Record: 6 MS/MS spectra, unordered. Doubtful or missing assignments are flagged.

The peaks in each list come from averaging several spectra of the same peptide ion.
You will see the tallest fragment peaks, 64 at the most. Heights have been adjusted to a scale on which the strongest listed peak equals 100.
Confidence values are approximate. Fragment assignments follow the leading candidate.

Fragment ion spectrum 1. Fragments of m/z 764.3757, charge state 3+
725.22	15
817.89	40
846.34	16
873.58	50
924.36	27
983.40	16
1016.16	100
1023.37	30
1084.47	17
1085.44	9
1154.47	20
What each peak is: 846.34 y8, 983.40 y9 +H, 1084.47 y10 +T, 725.22 y14++, 873.58 y17++ +LPS, 1016.16 y20++ +GLD, 1085.44 y10 isotope
Proposed peptide: IM[Oxidation]GLDLPSGGHLTHGYYTASGK
How sure: high, 90%
Other possibilities: none in contention

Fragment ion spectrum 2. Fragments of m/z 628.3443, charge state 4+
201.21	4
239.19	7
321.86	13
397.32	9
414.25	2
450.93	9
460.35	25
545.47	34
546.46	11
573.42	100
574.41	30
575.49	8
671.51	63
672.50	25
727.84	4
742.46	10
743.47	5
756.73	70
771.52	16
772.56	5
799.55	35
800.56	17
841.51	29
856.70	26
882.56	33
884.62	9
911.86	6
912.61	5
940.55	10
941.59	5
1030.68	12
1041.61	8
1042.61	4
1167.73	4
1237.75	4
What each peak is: 574.41 y4, 671.51 y5 +P, 1030.68 y8 +FLV, 727.84 y12++, 756.73 y13++ +G, 856.70 y15++ +TV, 460.35 b4, 573.42 b5 +L, 799.55 b7 +PE, 450.93 b8++ +T, 882.56 b8-H2O, 545.47 a5, 771.52 a7, 575.49 y4 isotope, 800.56 b7 isotope
Proposed peptide: FRGVLPETVGEGTHFLVPWLQK
How sure: high, 90%
Other possibilities: none in contention

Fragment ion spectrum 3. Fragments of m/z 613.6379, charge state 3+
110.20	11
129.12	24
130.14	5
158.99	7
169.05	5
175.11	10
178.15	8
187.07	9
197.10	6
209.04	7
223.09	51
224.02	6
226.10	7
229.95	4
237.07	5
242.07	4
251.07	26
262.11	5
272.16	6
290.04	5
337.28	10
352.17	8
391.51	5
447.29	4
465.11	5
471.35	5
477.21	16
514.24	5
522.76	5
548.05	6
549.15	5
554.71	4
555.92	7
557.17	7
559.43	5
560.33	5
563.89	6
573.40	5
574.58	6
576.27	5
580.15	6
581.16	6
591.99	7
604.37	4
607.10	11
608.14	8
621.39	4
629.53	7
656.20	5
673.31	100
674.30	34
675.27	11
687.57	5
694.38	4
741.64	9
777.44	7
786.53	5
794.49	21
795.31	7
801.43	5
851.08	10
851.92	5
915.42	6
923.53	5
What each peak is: 175.11 y1 +R, 262.11 y2 +S, 477.21 y4 +TN, 576.27 y5 +V, 673.31 y6 +P, 337.28 y6++, 801.43 y7 +K, 573.40 y10++ +NDN[Deamidated], 251.07 b2 +HI, 352.17 b3 +T, 694.38 b6 +LDN, 923.53 b8 +ND, 447.29 b4-H2O, 223.09 a2, 110.20 immonium H, 674.30 y6 isotope
Proposed peptide: HITLDNNDN[Deamidated]KPVTNSR
How sure: low, 55%
Other possibilities: HITLDNN[Deamidated]DNKPVTNSR, low, 40%

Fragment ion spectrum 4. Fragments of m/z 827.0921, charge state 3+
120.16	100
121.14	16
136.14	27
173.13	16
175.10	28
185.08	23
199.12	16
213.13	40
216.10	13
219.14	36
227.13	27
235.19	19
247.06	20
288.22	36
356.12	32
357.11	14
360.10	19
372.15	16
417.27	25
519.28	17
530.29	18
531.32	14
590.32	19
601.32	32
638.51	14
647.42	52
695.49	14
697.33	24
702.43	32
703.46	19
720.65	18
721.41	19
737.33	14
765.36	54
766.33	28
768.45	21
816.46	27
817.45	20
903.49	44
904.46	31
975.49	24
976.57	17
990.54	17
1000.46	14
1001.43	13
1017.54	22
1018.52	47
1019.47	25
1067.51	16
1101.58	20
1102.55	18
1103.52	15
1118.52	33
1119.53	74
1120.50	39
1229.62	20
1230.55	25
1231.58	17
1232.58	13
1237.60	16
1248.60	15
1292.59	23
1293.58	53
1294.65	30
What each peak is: 175.10 y1 +R, 288.22 y2 +I, 417.27 y3 +E, 530.29 y4 +I, 601.32 y5 +A, 702.43 y6 +T, 816.46 y7 +N, 903.49 y8 +S, 1018.52 y9 +N[Deamidated], 1119.53 y10 +T, 247.06 b2 +FV, 765.36 b6, 1101.58 y10-H2O, 1229.62 b11-H2O, 1230.55 b11-NH3, 219.14 a2, 590.32 a5, 737.33 a6, 975.49 b8 or b18++, 1000.46 y9-H2O or y18++, 120.16 immonium F, 136.14 immonium Y, 703.46 y6 isotope, 766.33 b6 isotope, 904.46 y8 isotope, 1019.47 y9 isotope, 1120.50 y10 isotope, 1231.58 b11-NH3 isotope
Proposed peptide: FVYAHFPINASITN[Deamidated]SNTAIEIR
How sure: low, 60%
Other possibilities: FVYAHFPINASITNSN[Deamidated]TAIEIR, very low, 30%; FVYAHFPIN[Deamidated]ASITNSNTAIEIR, very low, 10%

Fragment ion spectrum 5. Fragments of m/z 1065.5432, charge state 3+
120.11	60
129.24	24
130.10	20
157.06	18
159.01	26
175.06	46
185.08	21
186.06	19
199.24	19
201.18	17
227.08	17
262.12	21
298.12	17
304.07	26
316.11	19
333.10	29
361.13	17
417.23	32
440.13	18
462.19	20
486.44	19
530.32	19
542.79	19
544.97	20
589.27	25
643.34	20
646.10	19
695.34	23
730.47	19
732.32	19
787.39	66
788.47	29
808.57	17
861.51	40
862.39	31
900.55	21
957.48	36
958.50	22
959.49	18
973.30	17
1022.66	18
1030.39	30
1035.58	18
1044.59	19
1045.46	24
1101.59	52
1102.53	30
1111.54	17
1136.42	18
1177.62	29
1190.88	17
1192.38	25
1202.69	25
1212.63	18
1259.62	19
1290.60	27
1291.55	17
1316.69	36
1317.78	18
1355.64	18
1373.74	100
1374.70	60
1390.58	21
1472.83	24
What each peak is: 175.06 y1 +R, 304.07 y2 +E, 417.23 y3 +L, 530.32 y4 +L, 643.34 y5 +L, 730.47 y6 +S, 787.39 y7 +G, 900.55 y8 +L, 957.48 y9 +G, 1044.59 y10 +S, 1101.59 y11 +G, 1202.69 y12 +T, 1259.62 y13 +G, 1316.69 y14 +G, 1373.74 y15 +G, 1472.83 y16 +V, 1111.54 y23++, 185.08 b2 +LA, 732.32 b7, 973.30 b9 +LQ, 1030.39 b10 +G, 1177.62 b11 +F, 589.27 b11++, 1290.60 b12 +L, 695.34 b13++ +V, 1355.64 y15-H2O, 157.06 y1-H2O or a2, 120.11 immonium F, 788.47 y7 isotope, 958.50 y9 isotope, 1102.53 y11 isotope, 1291.55 b12 isotope, 1317.78 y14 isotope, 1374.70 y15 isotope
Proposed peptide: LADNC[Carbamidomethyl]TGLQGFLVFN[Deamidated]AVGGGTGSGLGSLLLER
How sure: very high, 98%
Other possibilities: none in contention

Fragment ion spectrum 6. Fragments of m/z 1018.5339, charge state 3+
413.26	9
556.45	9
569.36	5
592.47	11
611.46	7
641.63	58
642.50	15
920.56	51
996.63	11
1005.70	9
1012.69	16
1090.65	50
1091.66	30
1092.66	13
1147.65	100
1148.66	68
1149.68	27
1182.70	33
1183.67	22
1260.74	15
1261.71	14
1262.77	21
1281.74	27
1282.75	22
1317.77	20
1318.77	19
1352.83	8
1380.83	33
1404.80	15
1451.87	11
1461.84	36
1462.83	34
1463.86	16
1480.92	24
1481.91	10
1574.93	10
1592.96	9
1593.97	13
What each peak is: 920.56 y8, 1090.65 y10 +GL, 1147.65 y11 +G, 1260.74 y12 +L, 1317.77 y13 +G, 1404.80 y14 +S, 1461.84 y15 +G, 1574.93 y16 +I, 996.63 b10, 1182.70 b12 +AD, 1281.74 b13 +V, 641.63 b13++, 1380.83 b14 +V, 1592.96 b16 +VI, 1352.83 a14, 1012.69 prec-H2O+++, 1091.66 y10 isotope, 1148.66 y11 isotope, 1183.67 b12 isotope, 1261.71 y12 isotope, 1282.75 b13 isotope, 1318.77 y13 isotope, 1462.83 y15 isotope
Proposed peptide: GISGAVERPEADVVVIGSGLGGLC[Carbamidomethyl]C[Carbamidomethyl]AGLLAR
How sure: high, 90%
Other possibilities: none in contention

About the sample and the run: Taxon: Zea mays. Fragmentation method: HCD. MS2 resolution: low (0.5 m/z tolerance).